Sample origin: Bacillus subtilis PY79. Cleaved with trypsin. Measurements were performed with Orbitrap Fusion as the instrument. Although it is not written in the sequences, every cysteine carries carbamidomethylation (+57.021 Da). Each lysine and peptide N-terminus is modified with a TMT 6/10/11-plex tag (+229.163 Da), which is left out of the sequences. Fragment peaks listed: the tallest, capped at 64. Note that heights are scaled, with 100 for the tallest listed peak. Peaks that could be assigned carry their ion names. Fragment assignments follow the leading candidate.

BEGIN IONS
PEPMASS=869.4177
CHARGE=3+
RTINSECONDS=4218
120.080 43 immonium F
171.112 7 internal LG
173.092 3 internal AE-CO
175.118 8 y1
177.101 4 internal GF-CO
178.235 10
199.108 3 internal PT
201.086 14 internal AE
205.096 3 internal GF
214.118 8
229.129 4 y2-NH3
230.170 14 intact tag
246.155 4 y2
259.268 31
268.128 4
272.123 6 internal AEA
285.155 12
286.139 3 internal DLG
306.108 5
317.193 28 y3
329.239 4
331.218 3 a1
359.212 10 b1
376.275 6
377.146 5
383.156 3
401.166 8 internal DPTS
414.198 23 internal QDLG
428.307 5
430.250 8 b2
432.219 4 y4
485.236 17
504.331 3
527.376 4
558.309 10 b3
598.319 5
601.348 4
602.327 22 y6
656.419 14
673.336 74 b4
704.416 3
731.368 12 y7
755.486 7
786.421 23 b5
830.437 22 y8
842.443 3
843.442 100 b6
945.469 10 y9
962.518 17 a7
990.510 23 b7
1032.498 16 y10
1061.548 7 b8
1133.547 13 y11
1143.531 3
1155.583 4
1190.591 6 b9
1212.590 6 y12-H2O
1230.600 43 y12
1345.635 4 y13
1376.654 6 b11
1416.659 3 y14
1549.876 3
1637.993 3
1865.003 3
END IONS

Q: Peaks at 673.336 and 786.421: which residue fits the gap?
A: Difference 113.085, in line with leucine or isoleucine (L/I) (residue mass 113.084).

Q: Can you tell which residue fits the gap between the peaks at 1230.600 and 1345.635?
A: The observed gap, 115.035, agrees with the residue mass of aspartate (D), 115.027.

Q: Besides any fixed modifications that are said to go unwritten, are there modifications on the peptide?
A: Negative.

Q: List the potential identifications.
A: EAQDLGFAEADPTSDVEGLDAAR
Certainty: 0.99

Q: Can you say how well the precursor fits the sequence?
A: Referenced to the computed m/z of 869.4188, the error is -1.3 ppm.

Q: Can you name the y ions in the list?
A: y1, y2, y3, y4, y6, y7, y8, y9, y10, y11, y12, y13 and y14.

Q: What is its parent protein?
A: Homoserine dehydrogenase (hom, P19582), residues 182 to 204.